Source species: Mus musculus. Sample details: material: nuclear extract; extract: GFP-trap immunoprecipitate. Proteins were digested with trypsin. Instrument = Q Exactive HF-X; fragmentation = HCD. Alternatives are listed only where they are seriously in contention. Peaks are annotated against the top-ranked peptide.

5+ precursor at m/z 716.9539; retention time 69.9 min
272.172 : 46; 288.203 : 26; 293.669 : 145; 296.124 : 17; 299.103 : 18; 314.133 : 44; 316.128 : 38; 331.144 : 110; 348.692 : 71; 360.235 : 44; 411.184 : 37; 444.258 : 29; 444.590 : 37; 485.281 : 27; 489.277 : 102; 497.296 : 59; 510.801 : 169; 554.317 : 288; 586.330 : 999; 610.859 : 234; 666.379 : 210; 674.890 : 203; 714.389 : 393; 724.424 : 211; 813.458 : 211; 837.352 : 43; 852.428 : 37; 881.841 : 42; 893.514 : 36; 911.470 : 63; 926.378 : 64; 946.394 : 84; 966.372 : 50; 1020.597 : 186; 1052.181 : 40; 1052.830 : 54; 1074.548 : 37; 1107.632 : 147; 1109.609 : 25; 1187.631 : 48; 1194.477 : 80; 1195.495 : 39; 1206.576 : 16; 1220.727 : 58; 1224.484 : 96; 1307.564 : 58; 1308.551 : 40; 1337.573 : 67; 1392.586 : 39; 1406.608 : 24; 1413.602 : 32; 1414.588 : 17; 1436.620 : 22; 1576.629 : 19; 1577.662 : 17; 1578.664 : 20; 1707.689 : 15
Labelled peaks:
360.235 y3 +GRK
497.296 y4 +H
1020.597 y9
510.801 y9++
1107.632 y10 +S
554.317 y10++
610.859 y11++ +I
674.890 y12++ +Q
724.424 y13++ +V
1052.181 y27+++
666.379 y12-NH3++
296.124 EPS-H2O internal
314.133 EPS internal
Matches:
#1 LEPSPESEAVEKDEDYWEVQISPELLAHGRK - probable, 90%
Mass error: -1.1 ppm | Bond coverage: 8 of 30 | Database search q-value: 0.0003 | Protein: Kinesin-like protein KIF22 (Kif22, Q3V300) | Residues: 555-585 | Organism: Mus musculus